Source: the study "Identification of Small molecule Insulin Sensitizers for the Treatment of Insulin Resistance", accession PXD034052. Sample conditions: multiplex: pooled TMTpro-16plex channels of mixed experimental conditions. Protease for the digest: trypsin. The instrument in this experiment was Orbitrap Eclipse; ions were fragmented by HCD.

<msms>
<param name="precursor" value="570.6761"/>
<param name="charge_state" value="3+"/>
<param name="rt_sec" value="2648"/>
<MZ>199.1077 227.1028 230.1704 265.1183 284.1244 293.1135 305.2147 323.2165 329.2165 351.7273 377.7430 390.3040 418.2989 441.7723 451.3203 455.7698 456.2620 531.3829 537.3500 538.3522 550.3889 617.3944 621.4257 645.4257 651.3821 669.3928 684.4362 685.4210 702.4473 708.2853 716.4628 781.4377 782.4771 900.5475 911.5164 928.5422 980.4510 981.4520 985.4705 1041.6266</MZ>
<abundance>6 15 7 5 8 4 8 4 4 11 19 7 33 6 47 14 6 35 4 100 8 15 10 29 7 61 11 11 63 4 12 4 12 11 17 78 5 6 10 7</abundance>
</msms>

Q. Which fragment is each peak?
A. 451.3203 (y1) | 538.3522 (y2) | 669.3928 (y3) | 782.4771 (y4) | 911.5164 (y5) | 456.2620 (y5++) | 418.2989 (b1) | 531.3829 (b2) | 645.4257 (b3) | 702.4473 (b4) | 928.5422 (b6) | 1041.6266 (b7) | 651.3821 (y3-H2O) | 684.4362 (b4-H2O) | 685.4210 (b4-NH3) | 390.3040 (a1) | 900.5475 (a6) | 199.1077 (int PE-CO) | 227.1028 (int PE) | 284.1244 (int GPE) | 305.2147 (cleaved tag)

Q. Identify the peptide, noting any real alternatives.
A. (+304.21)-LINGPEIMSK(+304.21)
Confidence: very strong

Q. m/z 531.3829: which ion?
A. m/z 531.3829: b2, the first 2 residues (LI), charge 1+.

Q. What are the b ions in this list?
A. b1, b2, b3, b4, b6 and b7.